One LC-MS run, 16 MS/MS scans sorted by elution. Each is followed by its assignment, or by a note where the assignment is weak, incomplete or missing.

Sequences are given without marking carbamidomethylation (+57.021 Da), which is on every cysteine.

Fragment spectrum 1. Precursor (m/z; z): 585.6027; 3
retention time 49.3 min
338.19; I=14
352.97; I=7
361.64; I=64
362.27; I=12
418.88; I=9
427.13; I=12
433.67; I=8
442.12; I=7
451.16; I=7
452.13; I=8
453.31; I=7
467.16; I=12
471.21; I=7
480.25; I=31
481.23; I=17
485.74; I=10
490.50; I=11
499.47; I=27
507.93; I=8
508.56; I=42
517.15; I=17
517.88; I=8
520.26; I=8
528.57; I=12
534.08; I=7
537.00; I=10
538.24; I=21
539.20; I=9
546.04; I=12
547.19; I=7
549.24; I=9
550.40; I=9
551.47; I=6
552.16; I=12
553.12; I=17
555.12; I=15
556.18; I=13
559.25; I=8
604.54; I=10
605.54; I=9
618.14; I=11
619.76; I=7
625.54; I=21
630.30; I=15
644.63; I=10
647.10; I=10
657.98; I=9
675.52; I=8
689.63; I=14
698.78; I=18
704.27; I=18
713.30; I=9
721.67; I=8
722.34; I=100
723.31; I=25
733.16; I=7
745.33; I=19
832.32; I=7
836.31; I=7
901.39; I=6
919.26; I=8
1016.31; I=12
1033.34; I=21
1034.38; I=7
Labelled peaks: 338.19 (y2), 467.16 (y3), 538.24 (y4), 722.34 (y6), 361.64 (y6^2+), 836.31 (y7), 418.88 (y7^2+), 619.76 (y11^2+), 630.30 (b6), 745.33 (b7), 832.32 (b8), 520.26 (y4-18), 901.39 (b9-18), 451.16 (b9-18^2+), 508.56 (b10-18^2+ or b10-17^2+), 517.15 (b5 or b10^2+), 539.20 (y4 iso1), 723.31 (y6 iso1)
Putative IDs:
#1 DASRSIDSSNPSAEYR - 99%
Modifications: none
Calculated monoisotopic mass: 1753.7867 Da
Cleavages seen: 9 of 15
Protein's organism: Schizosaccharomyces pombe

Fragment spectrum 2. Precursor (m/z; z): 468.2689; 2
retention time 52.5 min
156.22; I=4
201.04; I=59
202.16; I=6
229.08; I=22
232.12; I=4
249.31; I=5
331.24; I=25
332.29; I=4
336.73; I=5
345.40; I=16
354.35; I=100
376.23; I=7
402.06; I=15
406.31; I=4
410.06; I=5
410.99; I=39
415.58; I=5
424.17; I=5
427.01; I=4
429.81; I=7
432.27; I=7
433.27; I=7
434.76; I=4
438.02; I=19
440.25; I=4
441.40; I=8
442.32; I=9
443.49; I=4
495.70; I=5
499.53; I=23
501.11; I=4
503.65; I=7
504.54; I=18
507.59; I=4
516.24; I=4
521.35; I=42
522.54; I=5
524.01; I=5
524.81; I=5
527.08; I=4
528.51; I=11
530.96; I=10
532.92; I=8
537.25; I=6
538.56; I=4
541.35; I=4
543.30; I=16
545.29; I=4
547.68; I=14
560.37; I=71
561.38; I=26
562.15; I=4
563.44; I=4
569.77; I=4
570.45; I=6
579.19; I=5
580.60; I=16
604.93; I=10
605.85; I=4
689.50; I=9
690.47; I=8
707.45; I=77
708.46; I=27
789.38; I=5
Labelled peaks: 560.37 (y5), 707.45 (y6), 354.35 (y6^2+), 410.99 (y7^2+), 229.08 (b2), 376.23 (b3), 789.38 (b7), 442.32 (y4-17), 543.30 (y5-17), 689.50 (y6-18), 516.24 (b5-18), 201.04 (a2), 402.06 (y3 or y7-18^2+), 561.38 (y5 iso1), 708.46 (y6 iso1)
Putative IDs:
#1 DIFTGRVK - 99%
Modifications: none
Calculated monoisotopic mass: 934.5236 Da
Cleavages seen: 4 of 7
Protein's organism: Schizosaccharomyces pombe

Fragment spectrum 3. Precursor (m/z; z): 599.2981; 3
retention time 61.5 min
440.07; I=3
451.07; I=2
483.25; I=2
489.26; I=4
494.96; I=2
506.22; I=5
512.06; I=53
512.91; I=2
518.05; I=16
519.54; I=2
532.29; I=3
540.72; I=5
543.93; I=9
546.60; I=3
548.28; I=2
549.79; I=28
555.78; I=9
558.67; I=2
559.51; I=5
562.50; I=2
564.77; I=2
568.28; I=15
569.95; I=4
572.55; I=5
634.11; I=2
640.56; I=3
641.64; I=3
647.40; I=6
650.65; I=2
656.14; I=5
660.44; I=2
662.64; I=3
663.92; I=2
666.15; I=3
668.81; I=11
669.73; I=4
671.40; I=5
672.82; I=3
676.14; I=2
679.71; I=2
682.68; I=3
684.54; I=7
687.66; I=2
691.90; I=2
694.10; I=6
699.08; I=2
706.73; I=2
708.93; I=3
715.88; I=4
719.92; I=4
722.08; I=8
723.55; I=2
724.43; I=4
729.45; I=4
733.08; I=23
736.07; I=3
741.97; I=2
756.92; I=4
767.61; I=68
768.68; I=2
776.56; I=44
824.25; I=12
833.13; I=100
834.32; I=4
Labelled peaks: 668.81 (b13^2+), 733.08 (b14^2+), 776.56 (b15^2+), 518.05 (b15^3+), 833.13 (b16^2+), 555.78 (b16^3+), 767.61 (b15-18^2+), 824.25 (b16-18^2+ or b16-17^2+)
Putative IDs:
#1 DKKNGAYTGENSAQSLI - 80%

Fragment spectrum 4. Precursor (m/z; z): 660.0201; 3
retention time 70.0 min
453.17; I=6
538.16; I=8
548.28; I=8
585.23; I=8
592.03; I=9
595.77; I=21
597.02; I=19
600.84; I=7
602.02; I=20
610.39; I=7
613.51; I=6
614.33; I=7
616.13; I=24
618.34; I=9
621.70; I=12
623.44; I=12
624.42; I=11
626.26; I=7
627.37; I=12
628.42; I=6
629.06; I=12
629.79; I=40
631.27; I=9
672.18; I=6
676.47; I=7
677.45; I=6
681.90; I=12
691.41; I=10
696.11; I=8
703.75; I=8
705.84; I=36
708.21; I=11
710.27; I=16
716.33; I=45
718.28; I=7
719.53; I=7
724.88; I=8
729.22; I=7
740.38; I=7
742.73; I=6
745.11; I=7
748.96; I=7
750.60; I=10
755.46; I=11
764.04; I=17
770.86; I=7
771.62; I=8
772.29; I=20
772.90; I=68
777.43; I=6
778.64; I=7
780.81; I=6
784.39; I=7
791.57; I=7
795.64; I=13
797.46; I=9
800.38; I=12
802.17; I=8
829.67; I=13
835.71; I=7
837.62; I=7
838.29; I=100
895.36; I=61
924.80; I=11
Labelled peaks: 548.28 (y5), 613.51 (b5), 602.02 (b10^2+), 716.33 (b12^2+), 772.90 (b13^2+), 838.29 (b14^2+), 895.36 (b15^2+)
Putative IDs:
#1 DKKIKAQVYQIDLMNNG - 90%
Modifications: none
Calculated monoisotopic mass: 1977.0353 Da
Cleavages seen: 6 of 16
Protein's organism: Schizosaccharomyces pombe

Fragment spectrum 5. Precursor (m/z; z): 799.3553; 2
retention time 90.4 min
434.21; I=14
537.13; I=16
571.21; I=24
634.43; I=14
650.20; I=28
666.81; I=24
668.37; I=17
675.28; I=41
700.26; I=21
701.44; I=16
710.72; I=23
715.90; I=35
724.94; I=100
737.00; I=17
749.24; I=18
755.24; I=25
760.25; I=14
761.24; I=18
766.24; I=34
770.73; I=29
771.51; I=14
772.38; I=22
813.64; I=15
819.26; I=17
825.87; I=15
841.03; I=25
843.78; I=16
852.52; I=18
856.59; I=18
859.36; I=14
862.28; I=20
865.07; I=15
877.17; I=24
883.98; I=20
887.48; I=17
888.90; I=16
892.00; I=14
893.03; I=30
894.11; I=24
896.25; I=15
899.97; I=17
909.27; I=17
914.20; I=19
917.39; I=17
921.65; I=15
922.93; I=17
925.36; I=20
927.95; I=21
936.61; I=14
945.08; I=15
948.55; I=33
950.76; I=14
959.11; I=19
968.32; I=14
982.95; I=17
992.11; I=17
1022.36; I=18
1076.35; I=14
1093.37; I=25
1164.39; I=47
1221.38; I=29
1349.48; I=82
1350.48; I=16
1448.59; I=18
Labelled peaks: 434.21 (y4), 819.26 (y8), 948.55 (y9), 537.13 (b4), 650.20 (b5), 1022.36 (b8), 1093.37 (b9), 1164.39 (b10), 1221.38 (b11), 1349.48 (b12), 675.28 (b12^2+), 1448.59 (b13), 724.94 (b13^2+), 761.24 (b6-18), 1076.35 (b9-17), 715.90 (b13-18^2+), 1350.48 (b12 iso1)
Putative IDs:
#1 DYEELENEAAGKVM - 99%
Modifications: none
Calculated monoisotopic mass: 1596.6978 Da
Cleavages seen: 9 of 13
Protein's organism: Schizosaccharomyces pombe

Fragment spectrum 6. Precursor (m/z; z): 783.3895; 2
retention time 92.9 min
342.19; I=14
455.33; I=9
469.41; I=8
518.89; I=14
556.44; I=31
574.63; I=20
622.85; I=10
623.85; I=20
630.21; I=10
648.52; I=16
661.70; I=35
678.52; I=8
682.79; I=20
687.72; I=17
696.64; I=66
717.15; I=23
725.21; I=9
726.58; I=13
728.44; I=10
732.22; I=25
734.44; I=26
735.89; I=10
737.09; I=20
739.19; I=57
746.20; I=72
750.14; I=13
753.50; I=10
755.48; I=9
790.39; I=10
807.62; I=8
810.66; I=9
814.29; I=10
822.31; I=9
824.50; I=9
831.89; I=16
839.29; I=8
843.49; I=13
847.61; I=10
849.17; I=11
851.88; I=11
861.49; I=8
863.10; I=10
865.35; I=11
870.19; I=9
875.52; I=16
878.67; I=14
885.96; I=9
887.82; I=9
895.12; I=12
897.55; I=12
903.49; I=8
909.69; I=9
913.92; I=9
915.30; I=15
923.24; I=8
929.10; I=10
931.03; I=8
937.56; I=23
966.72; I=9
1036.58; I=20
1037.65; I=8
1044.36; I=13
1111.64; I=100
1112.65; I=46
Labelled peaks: 469.41 (y4), 814.29 (y7), 1111.64 (y10), 556.44 (y10^2+), 661.70 (y12^2+), 342.19 (b3), 455.33 (b4), 696.64 (b12^2+), 746.20 (b13^2+), 734.44 (b7-18), 1112.65 (y10 iso1)
Putative IDs:
#1 DEPIPSLHHAFFVG - 99%
Modifications: none
Calculated monoisotopic mass: 1564.7674 Da
Cleavages seen: 7 of 13
Protein's organism: Schizosaccharomyces pombe

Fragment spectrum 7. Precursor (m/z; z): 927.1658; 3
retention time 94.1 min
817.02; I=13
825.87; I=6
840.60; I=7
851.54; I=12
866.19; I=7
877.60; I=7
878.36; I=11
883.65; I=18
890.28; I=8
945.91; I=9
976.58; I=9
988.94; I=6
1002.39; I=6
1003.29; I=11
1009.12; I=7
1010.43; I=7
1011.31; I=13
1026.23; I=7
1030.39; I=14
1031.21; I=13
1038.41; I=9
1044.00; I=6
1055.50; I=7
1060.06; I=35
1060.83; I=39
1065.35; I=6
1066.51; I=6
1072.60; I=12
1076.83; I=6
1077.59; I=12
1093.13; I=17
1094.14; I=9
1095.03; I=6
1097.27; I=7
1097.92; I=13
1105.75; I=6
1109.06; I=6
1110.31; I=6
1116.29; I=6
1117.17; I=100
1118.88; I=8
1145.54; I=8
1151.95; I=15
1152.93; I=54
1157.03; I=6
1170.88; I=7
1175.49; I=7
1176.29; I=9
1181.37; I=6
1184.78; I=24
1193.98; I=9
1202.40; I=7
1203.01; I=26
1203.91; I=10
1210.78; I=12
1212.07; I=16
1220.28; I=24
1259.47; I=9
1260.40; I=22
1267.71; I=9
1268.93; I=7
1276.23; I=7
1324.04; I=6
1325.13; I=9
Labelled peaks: 1276.23 (y23^2+), 890.28 (b16^2+), 1060.06 (b19^2+), 1203.01 (b22^2+)
Putative IDs:
#1 DILAGYYAKRMGLPTKQLVIATNEN - 90%
Modifications: none
Calculated monoisotopic mass: 2778.4738 Da
Cleavages seen: 4 of 24
Protein's organism: Schizosaccharomyces pombe

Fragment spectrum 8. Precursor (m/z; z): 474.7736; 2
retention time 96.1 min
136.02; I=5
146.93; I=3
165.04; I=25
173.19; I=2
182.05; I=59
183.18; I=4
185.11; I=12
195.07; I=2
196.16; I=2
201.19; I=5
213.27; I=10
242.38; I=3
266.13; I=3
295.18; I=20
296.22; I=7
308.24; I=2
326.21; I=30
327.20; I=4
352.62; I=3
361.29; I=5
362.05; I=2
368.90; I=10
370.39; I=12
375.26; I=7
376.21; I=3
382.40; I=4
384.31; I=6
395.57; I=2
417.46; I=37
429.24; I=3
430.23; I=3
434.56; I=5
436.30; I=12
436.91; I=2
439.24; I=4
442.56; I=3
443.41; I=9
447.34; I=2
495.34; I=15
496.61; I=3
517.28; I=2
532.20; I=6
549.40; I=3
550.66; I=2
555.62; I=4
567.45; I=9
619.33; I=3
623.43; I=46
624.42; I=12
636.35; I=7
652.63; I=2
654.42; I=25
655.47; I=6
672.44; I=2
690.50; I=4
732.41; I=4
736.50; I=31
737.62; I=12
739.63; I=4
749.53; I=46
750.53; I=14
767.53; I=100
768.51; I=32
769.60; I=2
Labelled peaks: 182.05 (y1), 295.18 (y2), 495.34 (y4), 623.43 (y5), 736.50 (y6), 368.90 (y6^2+), 417.46 (y7^2+), 213.27 (b2), 326.21 (b3), 567.45 (b5), 654.42 (b6), 767.53 (b7), 195.07 (b2-18), 308.24 (b3-18), 436.30 (b4-18), 549.40 (b5-18), 636.35 (b6-18), 749.53 (b7-18), 185.11 (a2), 624.42 (y5 iso1), 655.47 (b6 iso1), 737.62 (y6 iso1), 768.51 (b7 iso1)
Putative IDs:
#1 DPLKLSLY - 99%
Modifications: none
Calculated monoisotopic mass: 947.5328 Da
Cleavages seen: 7 of 7
Protein's organism: Schizosaccharomyces pombe

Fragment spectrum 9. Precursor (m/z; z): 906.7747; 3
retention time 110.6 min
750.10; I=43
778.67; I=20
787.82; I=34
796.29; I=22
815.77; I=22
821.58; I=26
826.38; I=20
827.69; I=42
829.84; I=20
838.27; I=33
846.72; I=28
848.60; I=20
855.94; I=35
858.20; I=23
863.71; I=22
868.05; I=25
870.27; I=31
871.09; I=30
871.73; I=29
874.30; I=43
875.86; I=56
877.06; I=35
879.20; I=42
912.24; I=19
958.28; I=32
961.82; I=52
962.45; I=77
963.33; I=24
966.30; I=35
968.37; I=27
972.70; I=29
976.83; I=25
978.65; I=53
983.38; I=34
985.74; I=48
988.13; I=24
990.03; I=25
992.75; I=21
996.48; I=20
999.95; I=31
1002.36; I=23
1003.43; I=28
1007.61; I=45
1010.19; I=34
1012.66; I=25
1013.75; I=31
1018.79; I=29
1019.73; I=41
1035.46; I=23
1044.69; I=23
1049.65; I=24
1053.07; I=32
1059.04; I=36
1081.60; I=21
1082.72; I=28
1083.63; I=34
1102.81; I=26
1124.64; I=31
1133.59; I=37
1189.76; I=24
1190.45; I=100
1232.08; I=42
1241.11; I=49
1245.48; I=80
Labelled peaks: 796.29 (y7), 1035.46 (b9), 855.94 (b15^2+), 962.45 (b17^2+), 1133.59 (b20^2+), 1190.45 (b21^2+), 1241.11 (b22^2+)
Putative IDs:
#1 DMM[Oxidation]KAAENQVKFSVDLVNQTITYG - 45%
#2 DM[Oxidation]MKAAENQVKFSVDLVNQTITYG - 45%
The doubt is over which residue is modified.
Protein's organism: Schizosaccharomyces pombe

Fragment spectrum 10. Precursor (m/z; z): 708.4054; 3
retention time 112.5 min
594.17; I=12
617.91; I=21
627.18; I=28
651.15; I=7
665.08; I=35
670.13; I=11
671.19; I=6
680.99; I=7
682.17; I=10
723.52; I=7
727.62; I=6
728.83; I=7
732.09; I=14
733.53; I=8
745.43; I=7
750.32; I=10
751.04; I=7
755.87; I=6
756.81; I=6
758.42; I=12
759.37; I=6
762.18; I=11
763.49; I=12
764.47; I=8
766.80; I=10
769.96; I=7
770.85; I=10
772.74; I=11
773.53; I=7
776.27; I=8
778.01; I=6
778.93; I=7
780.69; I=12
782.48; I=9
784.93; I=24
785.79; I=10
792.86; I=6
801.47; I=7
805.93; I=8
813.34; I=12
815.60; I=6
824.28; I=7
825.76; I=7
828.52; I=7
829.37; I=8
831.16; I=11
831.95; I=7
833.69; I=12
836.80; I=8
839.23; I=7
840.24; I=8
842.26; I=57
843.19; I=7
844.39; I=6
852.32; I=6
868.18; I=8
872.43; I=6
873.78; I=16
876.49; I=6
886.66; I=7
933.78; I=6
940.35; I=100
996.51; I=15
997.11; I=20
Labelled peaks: 801.47 (b7), 784.93 (b14^2+), 842.26 (b15^2+), 940.35 (b17^2+), 996.51 (b18^2+), 665.08 (b18^3+)
Putative IDs:
#1 DVDDVEKISVKQIVNPVLL - 75%

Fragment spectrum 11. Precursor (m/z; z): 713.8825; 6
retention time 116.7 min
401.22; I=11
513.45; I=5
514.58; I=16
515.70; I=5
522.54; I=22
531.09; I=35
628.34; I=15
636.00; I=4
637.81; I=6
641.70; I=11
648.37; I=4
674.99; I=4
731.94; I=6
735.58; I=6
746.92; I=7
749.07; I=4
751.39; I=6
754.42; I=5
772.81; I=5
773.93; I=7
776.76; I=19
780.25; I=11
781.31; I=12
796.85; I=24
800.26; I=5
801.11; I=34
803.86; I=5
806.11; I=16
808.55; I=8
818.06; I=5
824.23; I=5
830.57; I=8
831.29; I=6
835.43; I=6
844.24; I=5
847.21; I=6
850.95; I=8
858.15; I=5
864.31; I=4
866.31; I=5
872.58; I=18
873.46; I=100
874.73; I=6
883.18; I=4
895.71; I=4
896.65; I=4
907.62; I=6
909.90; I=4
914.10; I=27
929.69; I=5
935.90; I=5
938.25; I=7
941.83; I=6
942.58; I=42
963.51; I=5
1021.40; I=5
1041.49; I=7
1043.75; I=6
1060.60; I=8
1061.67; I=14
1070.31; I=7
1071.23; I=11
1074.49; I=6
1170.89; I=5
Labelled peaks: 401.22 (y3), 514.58 (y4), 628.34 (y5), 963.51 (y8), 1060.60 (y9), 531.09 (y9^2+), 1041.49 (b19^2+), 515.70 (y4 iso1)
Putative IDs:
#1 TKDAESTM[Oxidation]TVGTYLAQRLVEIGIKNHFVVPGDYNLRLL - 60%

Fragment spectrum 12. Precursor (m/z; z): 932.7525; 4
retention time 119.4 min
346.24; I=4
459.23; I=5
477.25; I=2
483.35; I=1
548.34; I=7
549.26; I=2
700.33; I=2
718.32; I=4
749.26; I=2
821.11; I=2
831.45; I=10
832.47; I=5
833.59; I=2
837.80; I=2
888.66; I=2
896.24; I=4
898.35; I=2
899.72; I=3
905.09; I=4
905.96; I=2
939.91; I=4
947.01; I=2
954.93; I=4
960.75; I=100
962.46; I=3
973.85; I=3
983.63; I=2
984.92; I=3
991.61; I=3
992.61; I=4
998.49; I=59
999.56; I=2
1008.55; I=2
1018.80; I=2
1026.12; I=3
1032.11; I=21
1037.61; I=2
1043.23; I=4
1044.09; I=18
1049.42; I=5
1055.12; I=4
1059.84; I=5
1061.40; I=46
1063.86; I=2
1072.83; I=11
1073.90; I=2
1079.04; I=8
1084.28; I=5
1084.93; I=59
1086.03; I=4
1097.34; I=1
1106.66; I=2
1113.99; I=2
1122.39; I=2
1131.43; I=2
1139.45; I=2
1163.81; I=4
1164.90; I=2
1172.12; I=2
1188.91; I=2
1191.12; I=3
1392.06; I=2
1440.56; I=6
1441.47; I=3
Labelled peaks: 1163.81 (y20^2+), 1392.06 (y24^2+), 960.75 (y25^3+), 1032.11 (y27^3+), 1061.40 (y28^3+), 1084.93 (y29^3+), 477.25 (b4), 548.34 (b5), 346.24 (b3-18), 459.23 (b4-18), 831.45 (b8-18 or y7-17), 998.49 (y26^3+ or b27^3+), 549.26 (b5 iso1)
Putative IDs:
#1 [Acetyl]-SFSLASTLPAWQAVQTHYESVGKHLVLKELFAK - 90%
Modifications: acetylation on the N-terminus
Calculated monoisotopic mass: 3726.9774 Da
Cleavages seen: 6 of 32
Protein's organism: Schizosaccharomyces pombe

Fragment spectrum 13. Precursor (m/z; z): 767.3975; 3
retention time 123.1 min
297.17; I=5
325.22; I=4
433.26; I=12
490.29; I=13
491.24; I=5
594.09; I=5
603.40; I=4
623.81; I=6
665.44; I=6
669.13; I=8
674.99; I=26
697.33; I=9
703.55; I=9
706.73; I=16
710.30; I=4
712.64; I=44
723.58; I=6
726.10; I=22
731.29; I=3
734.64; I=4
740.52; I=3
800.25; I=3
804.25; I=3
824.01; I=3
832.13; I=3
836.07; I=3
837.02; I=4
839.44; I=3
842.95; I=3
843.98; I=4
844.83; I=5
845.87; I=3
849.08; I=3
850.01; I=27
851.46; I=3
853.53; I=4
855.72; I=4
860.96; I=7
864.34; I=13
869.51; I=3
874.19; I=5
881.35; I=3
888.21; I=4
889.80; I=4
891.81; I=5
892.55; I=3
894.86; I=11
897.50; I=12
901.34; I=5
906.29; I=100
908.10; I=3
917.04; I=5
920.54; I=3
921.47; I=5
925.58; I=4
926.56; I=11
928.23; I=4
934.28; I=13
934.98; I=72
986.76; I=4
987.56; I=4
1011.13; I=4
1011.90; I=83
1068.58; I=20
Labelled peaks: 433.26 (y4), 490.29 (y5), 603.40 (y6), 731.29 (b6), 726.10 (b12^2+), 906.29 (b15^2+), 1011.90 (b18^2+), 674.99 (b18^3+), 712.64 (b19^3+), 926.56 (b8-17), 491.24 (y5 iso1)
Putative IDs:
#1 DM[Oxidation]KLLNVLSRYTSCIGPGLF - 90%
Modifications: oxidation on M2
Calculated monoisotopic mass: 2299.1705 Da
Cleavages seen: 7 of 19
Protein's organism: Schizosaccharomyces pombe

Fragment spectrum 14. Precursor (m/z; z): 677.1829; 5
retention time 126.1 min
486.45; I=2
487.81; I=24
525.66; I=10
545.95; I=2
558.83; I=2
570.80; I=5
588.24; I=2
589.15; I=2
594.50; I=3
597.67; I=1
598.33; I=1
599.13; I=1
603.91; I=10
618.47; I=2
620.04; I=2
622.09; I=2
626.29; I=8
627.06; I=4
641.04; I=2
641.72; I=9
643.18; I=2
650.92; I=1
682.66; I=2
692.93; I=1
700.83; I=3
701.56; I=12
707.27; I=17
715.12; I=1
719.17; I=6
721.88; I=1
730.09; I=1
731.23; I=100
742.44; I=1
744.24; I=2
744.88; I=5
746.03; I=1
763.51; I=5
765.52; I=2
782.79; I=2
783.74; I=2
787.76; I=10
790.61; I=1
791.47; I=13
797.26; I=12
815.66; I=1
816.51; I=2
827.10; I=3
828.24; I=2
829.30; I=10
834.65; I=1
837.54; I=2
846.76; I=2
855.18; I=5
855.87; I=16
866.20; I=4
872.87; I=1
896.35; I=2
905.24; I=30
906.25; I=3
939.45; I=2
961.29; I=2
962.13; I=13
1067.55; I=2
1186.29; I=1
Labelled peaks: 731.23 (y15^2+), 787.76 (y16^2+), 829.30 (y26^3+), 1067.55 (b10), 719.17 (b14^2+), 827.10 (b16^2+), 855.87 (b17^2+), 603.91 (b18^3+), 641.72 (b19^3+), 905.24 (b18^2+ or y28^3+)
Putative IDs:
#1 DRIVDALNAVKAAVSEGVLPGAGTSFVKASLRLG - 90%
Modifications: none
Calculated monoisotopic mass: 3380.8780 Da
Cleavages seen: 7 of 33
Protein's organism: Schizosaccharomyces pombe

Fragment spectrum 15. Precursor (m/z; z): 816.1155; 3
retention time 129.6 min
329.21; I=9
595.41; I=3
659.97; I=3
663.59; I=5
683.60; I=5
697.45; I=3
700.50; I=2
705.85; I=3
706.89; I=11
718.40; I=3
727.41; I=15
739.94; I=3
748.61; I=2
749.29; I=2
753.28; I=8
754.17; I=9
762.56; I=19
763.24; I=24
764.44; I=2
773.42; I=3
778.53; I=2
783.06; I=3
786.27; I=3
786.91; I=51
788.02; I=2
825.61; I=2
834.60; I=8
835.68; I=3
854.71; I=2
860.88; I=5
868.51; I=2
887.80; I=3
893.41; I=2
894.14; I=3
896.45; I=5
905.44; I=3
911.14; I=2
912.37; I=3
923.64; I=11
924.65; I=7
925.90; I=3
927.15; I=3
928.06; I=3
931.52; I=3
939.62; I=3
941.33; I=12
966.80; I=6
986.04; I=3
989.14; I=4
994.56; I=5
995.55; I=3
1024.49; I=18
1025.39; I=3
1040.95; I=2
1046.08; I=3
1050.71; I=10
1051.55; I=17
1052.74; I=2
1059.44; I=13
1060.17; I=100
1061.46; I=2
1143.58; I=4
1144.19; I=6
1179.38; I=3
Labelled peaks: 329.21 (y4), 727.41 (y10), 923.64 (y12), 994.56 (y13), 825.61 (b7), 939.62 (b8), 762.56 (b16^2+), 1024.49 (b23^2+), 1059.44 (b24^2+), 1050.71 (b24-18^2+), 995.55 (y13 iso1)
Putative IDs:
#1 DLKELLLNIGSGAGAAPVAGGAAAPAAA - 90%
Modifications: none
Calculated monoisotopic mass: 2445.3227 Da
Cleavages seen: 7 of 27
Protein's organism: Schizosaccharomyces pombe

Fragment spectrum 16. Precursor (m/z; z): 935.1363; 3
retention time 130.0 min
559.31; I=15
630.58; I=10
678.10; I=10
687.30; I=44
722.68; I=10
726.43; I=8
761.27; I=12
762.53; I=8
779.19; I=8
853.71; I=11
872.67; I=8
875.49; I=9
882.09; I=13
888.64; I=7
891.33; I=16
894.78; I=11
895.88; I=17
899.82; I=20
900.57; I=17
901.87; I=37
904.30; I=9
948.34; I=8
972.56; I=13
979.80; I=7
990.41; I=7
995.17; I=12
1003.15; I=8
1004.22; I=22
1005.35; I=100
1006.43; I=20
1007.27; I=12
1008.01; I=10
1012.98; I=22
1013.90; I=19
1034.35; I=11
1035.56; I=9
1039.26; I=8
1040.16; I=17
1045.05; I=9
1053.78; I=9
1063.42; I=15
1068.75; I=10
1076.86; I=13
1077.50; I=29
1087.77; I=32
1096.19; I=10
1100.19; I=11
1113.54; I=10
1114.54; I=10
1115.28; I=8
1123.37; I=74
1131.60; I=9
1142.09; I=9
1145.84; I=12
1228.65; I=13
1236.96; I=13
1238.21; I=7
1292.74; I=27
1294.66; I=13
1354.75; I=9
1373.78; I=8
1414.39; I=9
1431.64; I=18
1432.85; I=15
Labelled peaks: 559.31 (y5), 687.30 (y12^2+), 722.68 (y13^2+), 899.82 (y16^2+), 1012.98 (y18^2+), 1005.35 (b9), 1431.64 (b13), 1087.77 (b19^2+), 1123.37 (b20^2+), 761.27 (b7-18), 779.19 (b7 or y14^2+), 1006.43 (b9 iso1)
Putative IDs:
#1 DGENYTVLLNQLAPELCSRAPLQTT - 90%
Modifications: only the fixed ones
Calculated monoisotopic mass: 2802.3858 Da
Cleavages seen: 6 of 24
Protein's organism: Schizosaccharomyces pombe

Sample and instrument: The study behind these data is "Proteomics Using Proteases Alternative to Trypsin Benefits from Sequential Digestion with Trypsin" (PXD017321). Organism(s): Schizosaccharomyces pombe OY26. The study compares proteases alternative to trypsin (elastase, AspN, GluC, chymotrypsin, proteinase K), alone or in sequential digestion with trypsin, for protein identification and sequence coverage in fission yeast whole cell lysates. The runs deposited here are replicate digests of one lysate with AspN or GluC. Cells lysed in RIPA with protease inhibitors, short in-gel run on 4-12% Bis-Tris gel, reduction/alkylation, in-gel digestion (AspN or GluC, 16 h), C18 StageTip desalting; nanoLC C18 110 min gradient, Orbitrap Elite, top-20 CID in ion trap. Digestion enzyme: Asp-N. Instrument: LTQ Orbitrap Elite; fragmentation: CID. The fragment scans are low resolution (about ±0.5 m/z).